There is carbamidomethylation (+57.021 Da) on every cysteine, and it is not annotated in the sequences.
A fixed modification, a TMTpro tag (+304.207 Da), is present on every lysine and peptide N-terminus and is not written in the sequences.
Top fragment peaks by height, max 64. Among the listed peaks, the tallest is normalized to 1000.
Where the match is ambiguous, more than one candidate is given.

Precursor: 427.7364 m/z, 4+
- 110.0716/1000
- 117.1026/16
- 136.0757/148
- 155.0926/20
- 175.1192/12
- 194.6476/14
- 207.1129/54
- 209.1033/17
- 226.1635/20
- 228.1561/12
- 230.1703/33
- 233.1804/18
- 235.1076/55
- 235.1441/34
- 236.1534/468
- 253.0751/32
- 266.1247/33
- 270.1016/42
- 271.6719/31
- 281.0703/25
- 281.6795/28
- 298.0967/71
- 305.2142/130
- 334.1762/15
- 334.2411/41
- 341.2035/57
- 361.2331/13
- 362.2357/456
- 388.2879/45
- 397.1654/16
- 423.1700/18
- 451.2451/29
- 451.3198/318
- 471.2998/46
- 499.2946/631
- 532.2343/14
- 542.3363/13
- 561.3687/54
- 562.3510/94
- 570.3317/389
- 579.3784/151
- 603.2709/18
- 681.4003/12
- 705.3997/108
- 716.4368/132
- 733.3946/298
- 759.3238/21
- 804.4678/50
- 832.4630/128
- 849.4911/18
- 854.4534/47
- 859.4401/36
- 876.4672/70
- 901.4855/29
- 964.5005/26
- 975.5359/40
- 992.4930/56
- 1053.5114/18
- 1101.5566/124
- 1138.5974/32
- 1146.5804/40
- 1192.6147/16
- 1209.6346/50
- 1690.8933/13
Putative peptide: GHAYVCHQK
Assignment confidence: 0.99
Not ruled out: none close
Modified residues: only the fixed ones | Calculated mass: 1706.9172 Da | Share of listed intensity explained: 80% | Backbone bonds with an ion: 8 of 8 | Protein: Glutamine--tRNA ligase (QARS, A0A9F2WF58) | Residues: 361-369 | Taxon: Python bivittatus
Labelled peaks: y1 (451.3198), y1(2+) (226.1635), y2 (579.3784), y3 (716.4368), y4 (876.4672), y5 (975.5359), y6 (1138.5974), y7 (1209.6346), b1 (362.2357), b2 (499.2946), b3 (570.3317), b4 (733.3946), b5 (832.4630), b6 (992.4930), y2-18 (561.3687), y2-17 (562.3510), y2-17(2+) (281.6795), y4-17 (859.4401), y7-17 (1192.6147), a1 (334.2411), a2 (471.2998), a3 (542.3363), a4 (705.3997), a5 (804.4678), a6 (964.5005), internal AY-28 (207.1129), internal HA (209.1033), internal AY (235.1076), internal HQ (266.1247), internal CH-28 (270.1016), internal CH (298.0967), internal AYV (334.1762), internal VCH (397.1654), internal YVC (423.1700), Imm-H (110.0716), Imm-Y (136.0757), intact tag (305.2142)

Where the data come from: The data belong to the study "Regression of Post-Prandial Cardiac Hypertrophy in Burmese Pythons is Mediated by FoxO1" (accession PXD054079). The sample is from Python bivittatus. The sample: material: heart ventricle tissue; mixed: pooled feeding timepoints (TMT multiplex). Enzyme used for proteolysis: trypsin. Data were collected on Q Exactive HF-X. Note that fragments of known charge are reported as if singly charged.